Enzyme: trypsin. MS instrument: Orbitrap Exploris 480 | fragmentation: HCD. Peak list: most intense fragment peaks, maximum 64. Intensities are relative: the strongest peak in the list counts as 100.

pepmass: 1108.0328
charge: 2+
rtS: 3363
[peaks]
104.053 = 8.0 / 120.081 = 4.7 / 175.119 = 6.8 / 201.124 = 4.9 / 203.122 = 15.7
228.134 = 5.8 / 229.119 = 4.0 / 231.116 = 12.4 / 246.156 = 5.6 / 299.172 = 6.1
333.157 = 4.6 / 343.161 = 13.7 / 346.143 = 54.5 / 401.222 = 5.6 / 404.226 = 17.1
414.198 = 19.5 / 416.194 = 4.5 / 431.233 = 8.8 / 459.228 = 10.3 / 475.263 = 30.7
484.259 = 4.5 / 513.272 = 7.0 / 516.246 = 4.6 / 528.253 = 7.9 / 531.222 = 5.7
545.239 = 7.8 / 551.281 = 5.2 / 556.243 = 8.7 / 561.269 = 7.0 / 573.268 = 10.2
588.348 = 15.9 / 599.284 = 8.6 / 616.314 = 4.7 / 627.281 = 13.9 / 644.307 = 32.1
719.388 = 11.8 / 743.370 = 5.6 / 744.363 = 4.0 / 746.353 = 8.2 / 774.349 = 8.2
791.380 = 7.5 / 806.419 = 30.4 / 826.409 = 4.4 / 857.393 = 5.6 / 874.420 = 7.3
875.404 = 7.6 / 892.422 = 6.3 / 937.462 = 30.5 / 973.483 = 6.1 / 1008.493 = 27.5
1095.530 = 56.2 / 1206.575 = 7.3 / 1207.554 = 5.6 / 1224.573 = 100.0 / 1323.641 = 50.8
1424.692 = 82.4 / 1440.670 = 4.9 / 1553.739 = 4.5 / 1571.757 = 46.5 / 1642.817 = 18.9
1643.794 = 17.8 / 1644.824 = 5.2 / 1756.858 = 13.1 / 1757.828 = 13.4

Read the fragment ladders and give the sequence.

For the precursor at m/z 1108.0328 in charge state 2+, the neutral mass is 2214.051 Da.

y series read C-terminus first; origin at water plus a proton (19.018):
y1 175.119: +156.101 = R
y2 246.156: +71.037 = A
y4 404.226: +158.070 = a gap consistent with A + S, or G + T
y5 475.263: +71.037 = A
y6 588.348: +113.085 = L/I
y7 719.388: +131.040 = M
y8 806.419: +87.031 = S
y9 937.462: +131.043 = M
y10 1008.493: +71.031 = A
y11 1095.530: +87.037 = S
y12 1224.573: +129.043 = E
y13 1323.641: +99.068 = V
y14 1424.692: +101.051 = T
y15 1571.757: +147.065 = F
Going from the last y ion to the whole peptide (MH+): 643.30 = a gap that this step does not resolve

From a start of one proton (1.007), the b ions read from the N-terminal end:
b2 231.116: +230.109 = a gap consistent with E + T, or M + V
b3 346.143: +115.027 = D
b4 459.228: +113.085 = L/I
b5 573.268: +114.040 = N
b6 644.307: +71.039 = A
b7 791.380: +147.073 = F
b8 892.422: +101.042 = T

Partial sequence: (230.109 Da)DLNAFTVESAMSMLA(158.070 Da)AR. I and L are not distinguished.

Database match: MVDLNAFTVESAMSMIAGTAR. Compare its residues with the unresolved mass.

MV weighs 230.109, for the gap of 230.109.
GT weighs 158.069, for the gap of 158.070.
Whole peptide: calculated 2214.048 Da, measured 2214.051.

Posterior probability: 99%
Annotated peaks: y12 at 1224.57, y14 at 1424.69, y11 at 1095.53, b3 at 346.14, y13 at 1323.64, y15 at 1571.76, b6 at 644.31, y5 at 475.26, y9 at 937.46, y8 at 806.42, y10 at 1008.49, internal-DLNA at 414.20, y4 at 404.23, y6 at 588.35, a2 at 203.12, b6-NH3 at 627.28, internal-DLN at 343.16, b2 at 231.12, y7 at 719.39, b4 at 459.23, b5 at 573.27, a4 at 431.23, b5-NH3 at 556.24, b7-NH3 at 774.35, imm(M) at 104.05, b8-NH3 at 875.40, b7 at 791.38, b8-H2O at 874.42, y1 at 175.12, b8 at 892.42, internal-LNA at 299.17, b9-H2O at 973.48, internal-LN at 228.13, y2 at 246.16, internal-TV at 201.12, imm(F) at 120.08, a6 at 616.31, internal-NAF at 333.16, y15-H2O at 1553.74, internal-DL at 229.12